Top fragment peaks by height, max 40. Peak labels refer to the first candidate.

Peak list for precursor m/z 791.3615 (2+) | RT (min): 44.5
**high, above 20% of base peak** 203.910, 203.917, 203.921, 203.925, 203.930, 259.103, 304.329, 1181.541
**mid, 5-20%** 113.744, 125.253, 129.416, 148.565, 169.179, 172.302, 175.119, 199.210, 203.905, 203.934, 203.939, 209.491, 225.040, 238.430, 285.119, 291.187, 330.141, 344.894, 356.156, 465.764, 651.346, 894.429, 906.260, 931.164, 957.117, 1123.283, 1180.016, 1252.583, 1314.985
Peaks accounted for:
m/z 175.119: y1 +R
m/z 651.346: y5
m/z 894.429: y7 +QD
m/z 1181.541: y10 +GTE
m/z 1252.583: y11 +A
m/z 259.103: b3 +SGN
m/z 330.141: b4 +A
Peptide: SGNAAGTEQDFTVER (90%)
Mods: none | Explained intensity: 22% | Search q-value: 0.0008 | Observed mass: 1580.708 Da | Order taken from the database: S1-N3, G6-E8, Q9-D10, F11-E14

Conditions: Enzyme: trypsin. The instrument was Q Exactive.